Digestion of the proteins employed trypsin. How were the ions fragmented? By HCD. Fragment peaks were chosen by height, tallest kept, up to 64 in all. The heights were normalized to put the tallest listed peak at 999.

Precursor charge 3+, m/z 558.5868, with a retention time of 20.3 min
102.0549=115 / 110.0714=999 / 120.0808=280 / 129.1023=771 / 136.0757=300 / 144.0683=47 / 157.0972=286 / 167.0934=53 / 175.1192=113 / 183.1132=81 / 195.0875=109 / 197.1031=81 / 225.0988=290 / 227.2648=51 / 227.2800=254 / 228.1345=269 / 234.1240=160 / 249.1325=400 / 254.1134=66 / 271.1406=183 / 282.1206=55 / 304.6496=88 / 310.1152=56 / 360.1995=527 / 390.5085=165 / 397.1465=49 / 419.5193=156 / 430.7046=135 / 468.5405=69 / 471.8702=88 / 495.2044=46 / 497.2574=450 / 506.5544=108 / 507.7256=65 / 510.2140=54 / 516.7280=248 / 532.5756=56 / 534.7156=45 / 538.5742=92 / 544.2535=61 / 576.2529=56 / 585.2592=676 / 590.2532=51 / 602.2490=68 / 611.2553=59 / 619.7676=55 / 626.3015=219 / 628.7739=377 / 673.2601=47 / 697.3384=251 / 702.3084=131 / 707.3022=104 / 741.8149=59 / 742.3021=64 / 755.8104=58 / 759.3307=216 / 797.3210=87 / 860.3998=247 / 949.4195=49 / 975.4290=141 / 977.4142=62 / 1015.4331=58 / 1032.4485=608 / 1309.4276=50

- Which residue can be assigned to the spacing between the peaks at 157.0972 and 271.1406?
  The difference is 114.0434, which corresponds to asparagine (N), residue mass 114.0429.

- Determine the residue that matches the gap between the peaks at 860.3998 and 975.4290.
  The interval measures 115.0292 and matches aspartate (D), residue mass 115.0269.

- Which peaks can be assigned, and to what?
  - y1, 175.1192
- y3, 360.1995
- y4, 497.2574
- y4²⁺, 249.1325
- y5, 626.3015
- y6, 697.3384
- y7, 860.3998
- y7²⁺, 430.7046
- y8, 975.4290
- y9, 1032.4485
- y9²⁺, 516.7280
- y10²⁺, 585.2592
- y11²⁺, 628.7739
- y11³⁺, 419.5193
- y12²⁺, 702.3084
- y12³⁺, 468.5405
- y13²⁺, 759.3307
- y13³⁺, 506.5544
- b1, 157.0972
- b2, 271.1406
- b8, 977.4142
- y5-H2O²⁺, 304.6496
- y9-NH3, 1015.4331
- y9-H2O²⁺, 507.7256
- y10-H2O²⁺, 576.2529
- y11-H2O²⁺, 619.7676
- b2-NH3, 254.1134
- b7-NH3, 797.3210
- a1, 129.1023
- a8, 949.4195
- internal HG-CO, 167.0934
- internal HG, 195.0875
- internal SH-CO, 197.1031
- internal SH, 225.0988
- internal SHG, 282.1206
- internal HGD, 310.1152
- internal SHGD, 397.1465
- immonium E, 102.0549
- immonium H, 110.0714
- immonium F, 120.0808
- immonium Y, 136.0757

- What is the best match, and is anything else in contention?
  (carb)-LNFSHGDYAEHGQR, strong, 85%